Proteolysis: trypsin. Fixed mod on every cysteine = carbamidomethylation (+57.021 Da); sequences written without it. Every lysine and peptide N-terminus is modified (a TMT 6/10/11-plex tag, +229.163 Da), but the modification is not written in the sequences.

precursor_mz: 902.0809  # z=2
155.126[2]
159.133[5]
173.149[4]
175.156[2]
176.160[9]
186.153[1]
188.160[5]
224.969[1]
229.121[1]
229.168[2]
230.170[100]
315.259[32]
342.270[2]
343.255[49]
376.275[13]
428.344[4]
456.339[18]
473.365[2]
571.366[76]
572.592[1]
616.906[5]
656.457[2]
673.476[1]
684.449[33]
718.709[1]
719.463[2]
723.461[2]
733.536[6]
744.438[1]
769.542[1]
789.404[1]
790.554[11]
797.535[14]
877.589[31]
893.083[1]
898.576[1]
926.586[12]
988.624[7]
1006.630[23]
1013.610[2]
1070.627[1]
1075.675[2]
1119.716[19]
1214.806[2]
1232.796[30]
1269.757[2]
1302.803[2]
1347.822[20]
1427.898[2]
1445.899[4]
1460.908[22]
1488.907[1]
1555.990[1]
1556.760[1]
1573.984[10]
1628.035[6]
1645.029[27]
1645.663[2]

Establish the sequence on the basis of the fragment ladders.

The precursor ion (m/z 902.0809, charge 2+) has a neutral mass of 1802.147 Da.

y series, read from the C-terminus, starting from water plus a proton (19.018):
y1 376.275: +357.257 = K(+229.16)
y2 733.536: +357.261 = K(+229.16)
y3 790.554: +57.018 = G
y4 877.589: +87.035 = S
y5 1006.630: +129.041 = E
y6 1119.716: +113.086 = L/I
y7 1232.796: +113.080 = L/I
y8 1347.822: +115.026 = D
y9 1460.908: +113.086 = L/I
MH+ exceeds the last y ion by 342.25, corresponding to L/I with the terminal +229.16

The b series goes from the N-terminus, and its starting value is a proton (1.007):
b1 343.255: +342.248 = L/I with the terminal +229.16
b2 456.339: +113.084 = L/I
b3 571.366: +115.027 = D
b4 684.449: +113.083 = L/I
b5 797.535: +113.086 = L/I
b6 926.586: +129.051 = E
b7 1013.610: +87.024 = S
b8 1070.627: +57.017 = G
b9 1427.898: +357.271 = K(+229.16)
Remaining mass between the last b ion and MH+ - H2O: 357.25 = K(+229.16)

Sequence matched: ILDLIESGKK (theoretical mass 1802.149 Da). The steps do not tell L from I, so the letters chosen there are not shown by the ladders.

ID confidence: 99%
What each peak is: 376.275: y(1); 733.536: y(2); 790.554: y(3); 877.589: y(4); 1006.630: y(5); 1119.716: y(6); 1232.796: y(7); 616.906: y(7)²⁺; 1347.822: y(8); 1460.908: y(9); 343.255: b(1); 456.339: b(2); 571.366: b(3); 684.449: b(4); 797.535: b(5); 926.586: b(6); 1013.610: b(7); 1070.627: b(8); 1427.898: b(9); 988.624: y(5)-H2O; 315.259: a(1); 428.344: a(2); 656.457: a(4); 769.542: a(5); 898.576: a(6); 893.083: precursor-H2O²⁺; 229.121: int(LD); 230.170: tag ion